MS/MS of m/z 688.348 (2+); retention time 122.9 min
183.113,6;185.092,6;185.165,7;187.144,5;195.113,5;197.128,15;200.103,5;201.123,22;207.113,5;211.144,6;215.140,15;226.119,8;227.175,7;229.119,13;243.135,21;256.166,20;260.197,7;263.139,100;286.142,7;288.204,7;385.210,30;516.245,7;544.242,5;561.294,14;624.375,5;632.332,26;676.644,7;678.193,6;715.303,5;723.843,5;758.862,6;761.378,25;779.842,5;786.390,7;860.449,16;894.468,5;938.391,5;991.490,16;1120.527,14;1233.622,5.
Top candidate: (+43.01)-VLEMVEAGSELR, probability 0.85; something unlisted, probability 0.15
Monoisotopic mass: 1374.6813 Da
Explained intensity: 36%
Backbone bonds with an ion: 8 of 11
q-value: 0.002
Precursor neutral mass: 1374.681 Da
Assigned peaks: 256.166 b2 | 288.204 y2 | 385.210 b3 | 516.245 b4 | 561.294 y5 | 632.332 y6 | 761.378 y7 | 860.449 y8 | 991.490 y9 | 1120.527 y10 | 1233.622 y11

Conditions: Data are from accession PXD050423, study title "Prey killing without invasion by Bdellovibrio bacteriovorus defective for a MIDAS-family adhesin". Recorded for this sample: organism: Escherichia coli prey with Bdellovibrio bacteriovorus predator; strain: B. bacteriovorus HD100 Δbd0875 on E. coli S17-1; material: empty bdelloplasts enriched by Percoll gradient; genotype: predator deletion of bd0875 (MIDAS adhesin). Digested with trypsin. Acquisition details: instrument Q Exactive, fragmentation HCD.